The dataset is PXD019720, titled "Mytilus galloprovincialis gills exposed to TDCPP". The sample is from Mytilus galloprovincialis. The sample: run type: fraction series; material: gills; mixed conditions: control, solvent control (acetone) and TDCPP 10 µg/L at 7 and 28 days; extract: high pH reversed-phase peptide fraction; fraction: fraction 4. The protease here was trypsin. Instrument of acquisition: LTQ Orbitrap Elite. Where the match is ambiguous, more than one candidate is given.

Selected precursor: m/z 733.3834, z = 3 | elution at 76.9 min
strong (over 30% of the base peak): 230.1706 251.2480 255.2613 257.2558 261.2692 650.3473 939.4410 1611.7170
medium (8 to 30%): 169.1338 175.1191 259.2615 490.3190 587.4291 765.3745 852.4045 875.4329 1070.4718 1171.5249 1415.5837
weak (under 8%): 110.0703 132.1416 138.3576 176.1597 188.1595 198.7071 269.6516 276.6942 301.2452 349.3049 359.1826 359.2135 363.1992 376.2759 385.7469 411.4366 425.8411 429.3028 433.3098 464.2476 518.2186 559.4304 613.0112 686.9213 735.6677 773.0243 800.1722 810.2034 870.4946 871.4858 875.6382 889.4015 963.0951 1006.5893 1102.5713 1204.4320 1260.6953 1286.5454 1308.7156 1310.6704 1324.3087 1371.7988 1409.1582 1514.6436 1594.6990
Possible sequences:
1) [TMT6plex]-K[TMT6plex]PVEDTMSSDSVTSTR (prob. 99%)
Mods: a TMT 6/10/11-plex tag on the N-terminus and a TMT 6/10/11-plex tag on K1
Monoisotopic mass: 2197.1302 Da
Mass error: -0.8 ppm
Matched intensity: 38%
Bonds covered: 12 of 15
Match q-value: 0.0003
Protein: PDZ domain-containing protein (MGAL_10B048500, A0A8B6EFB2)
Position in protein: 2016-2031
Interpreted peaks: 1611.7170 is y15, 230.1706 is tag ion, 650.3473 is y6, 939.4410 is y9, 1171.5249 is y11, 1070.4718 is y10, 587.4291 is b1, 852.4045 is y8, 175.1191 is y1, 1415.5837 is y13, 765.3745 is y7, 1286.5454 is y12, 1594.6990 is y15-NH3, 559.4304 is a1, 363.1992 is y3, 464.2476 is y4